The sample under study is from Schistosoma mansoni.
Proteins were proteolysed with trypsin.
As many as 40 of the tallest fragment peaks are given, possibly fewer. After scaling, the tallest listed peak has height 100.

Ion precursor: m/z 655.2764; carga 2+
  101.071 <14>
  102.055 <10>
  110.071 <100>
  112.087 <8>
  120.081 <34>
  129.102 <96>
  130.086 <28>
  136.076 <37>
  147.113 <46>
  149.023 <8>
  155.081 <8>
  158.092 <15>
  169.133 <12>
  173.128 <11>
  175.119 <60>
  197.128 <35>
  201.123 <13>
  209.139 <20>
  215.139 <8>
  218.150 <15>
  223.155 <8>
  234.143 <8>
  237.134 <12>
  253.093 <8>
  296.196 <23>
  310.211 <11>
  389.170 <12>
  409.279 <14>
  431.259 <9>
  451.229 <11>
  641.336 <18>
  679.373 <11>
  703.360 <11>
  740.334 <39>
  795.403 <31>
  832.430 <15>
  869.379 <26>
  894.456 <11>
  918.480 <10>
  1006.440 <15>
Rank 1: TSDHESFEMAR [good]
Theoretical neutral mass: 1308.5405 Da
Mass error: -1.7 ppm
Matched intensity: 35%
Backbone bonds with an ion: 4 of 10
Source protein: cystathionine beta-synthase (G4LXX5)
Protein positions: 291-301
Species: Schistosoma mansoni
Order taken from the database: T1-D3, S6-A10
Labelled peaks: imm H = 110.071, y1 = 175.119, y6 = 740.334, imm F = 120.081, y7 = 869.379, y1-NH3 = 158.092, y8 = 1006.440, imm E = 102.055, imm R-NH3 = 112.087